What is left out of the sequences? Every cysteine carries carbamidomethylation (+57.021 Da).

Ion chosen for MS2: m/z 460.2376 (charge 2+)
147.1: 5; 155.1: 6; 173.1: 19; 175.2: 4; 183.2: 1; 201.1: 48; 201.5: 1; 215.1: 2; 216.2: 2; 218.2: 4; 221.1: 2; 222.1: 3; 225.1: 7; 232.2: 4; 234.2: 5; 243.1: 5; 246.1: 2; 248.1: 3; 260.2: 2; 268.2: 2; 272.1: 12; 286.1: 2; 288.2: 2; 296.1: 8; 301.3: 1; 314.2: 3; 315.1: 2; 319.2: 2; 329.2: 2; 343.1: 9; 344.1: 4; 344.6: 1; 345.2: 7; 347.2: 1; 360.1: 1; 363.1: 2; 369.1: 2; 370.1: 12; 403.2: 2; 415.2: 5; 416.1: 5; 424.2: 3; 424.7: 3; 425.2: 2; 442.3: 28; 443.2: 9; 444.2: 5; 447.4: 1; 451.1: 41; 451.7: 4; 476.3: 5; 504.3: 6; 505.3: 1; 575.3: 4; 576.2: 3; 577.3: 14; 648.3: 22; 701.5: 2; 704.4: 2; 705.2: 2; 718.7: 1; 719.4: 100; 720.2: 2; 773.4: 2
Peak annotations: 147.1: y1, 173.1: a2, 201.1: b2, 243.1: y2-17, 260.2: y2, 272.1: b3, 343.1: b4, 424.7: y8^2, 444.2: b5, 451.1: parent-18^2, 476.3: y4, 577.3: y5, 648.3: y6, 719.4: y7
ID: AEAATDTIK
ID confidence: secure
Modified residues: none; Formula: C38H66N10O16; Precursor error: -5.6 ppm; Intensity explained: 61%; Bonds covered: 7 of 8; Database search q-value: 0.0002; Taxon: Prymnesium parvum; Neutral mass: 918.461 Da; Residues whose order the peaks leave open: D6-T7

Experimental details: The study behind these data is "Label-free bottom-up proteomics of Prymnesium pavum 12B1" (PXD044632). In terms of species, the sample is from Prymnesium parvum. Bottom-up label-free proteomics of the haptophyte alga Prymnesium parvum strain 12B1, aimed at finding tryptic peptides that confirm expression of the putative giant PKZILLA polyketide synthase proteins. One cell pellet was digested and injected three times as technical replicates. Conditions of this sample: strain: 12B1; material: lyophilized cell pellet; extract: tryptic peptides (urea/SDS lysate). Cleavage enzyme: trypsin. Run on Orbitrap Fusion, fragmented with CID. Fragment tolerance: 0.5 m/z.